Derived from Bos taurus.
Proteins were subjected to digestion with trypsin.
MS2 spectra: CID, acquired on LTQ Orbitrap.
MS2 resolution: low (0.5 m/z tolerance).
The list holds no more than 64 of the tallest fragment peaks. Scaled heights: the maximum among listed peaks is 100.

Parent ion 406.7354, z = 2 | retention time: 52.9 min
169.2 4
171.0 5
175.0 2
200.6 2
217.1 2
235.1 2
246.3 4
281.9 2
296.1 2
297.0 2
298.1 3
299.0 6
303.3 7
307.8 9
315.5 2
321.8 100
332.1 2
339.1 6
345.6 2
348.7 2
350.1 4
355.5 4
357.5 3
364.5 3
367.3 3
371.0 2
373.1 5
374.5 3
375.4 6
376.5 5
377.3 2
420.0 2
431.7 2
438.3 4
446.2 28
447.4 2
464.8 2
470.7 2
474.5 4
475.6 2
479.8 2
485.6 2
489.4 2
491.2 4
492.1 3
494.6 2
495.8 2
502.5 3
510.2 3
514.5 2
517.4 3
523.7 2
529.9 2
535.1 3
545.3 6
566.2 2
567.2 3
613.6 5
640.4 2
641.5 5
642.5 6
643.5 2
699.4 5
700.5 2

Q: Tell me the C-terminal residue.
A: That is arginine (R).

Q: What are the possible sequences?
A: LGPVAEAR
Chance of being right: 99%

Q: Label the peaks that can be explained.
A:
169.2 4 n/a
171.0 5 n/a
175.0 2 n/a
200.6 2 n/a
217.1 2 n/a
235.1 2 n/a
246.3 4 y2+
281.9 2 n/a
296.1 2 n/a
297.0 2 n/a
298.1 3 n/a
299.0 6 n/a
303.3 7 n/a
307.8 9 n/a
315.5 2 n/a
321.8 100 y6++
332.1 2 n/a
339.1 6 n/a
345.6 2 n/a
348.7 2 n/a
350.1 4 n/a
355.5 4 n/a
357.5 3 n/a
364.5 3 n/a
367.3 3 b4+
371.0 2 n/a
373.1 5 n/a
374.5 3 n/a
375.4 6 y3+
376.5 5 n/a
377.3 2 n/a
420.0 2 n/a
431.7 2 n/a
438.3 4 b5+
446.2 28 y4+
447.4 2 y4+ 13C
464.8 2 n/a
470.7 2 n/a
474.5 4 n/a
475.6 2 n/a
479.8 2 n/a
485.6 2 n/a
489.4 2 n/a
491.2 4 n/a
492.1 3 n/a
494.6 2 n/a
495.8 2 n/a
502.5 3 n/a
510.2 3 n/a
514.5 2 n/a
517.4 3 n/a
523.7 2 n/a
529.9 2 n/a
535.1 3 n/a
545.3 6 y5+
566.2 2 n/a
567.2 3 n/a
613.6 5 n/a
640.4 2 n/a
641.5 5 n/a
642.5 6 n/a
643.5 2 n/a
699.4 5 y7+
700.5 2 y7+ 13C

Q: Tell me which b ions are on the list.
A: b4 and b5.

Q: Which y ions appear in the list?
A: y2, y3, y4, y5, y6 and y7.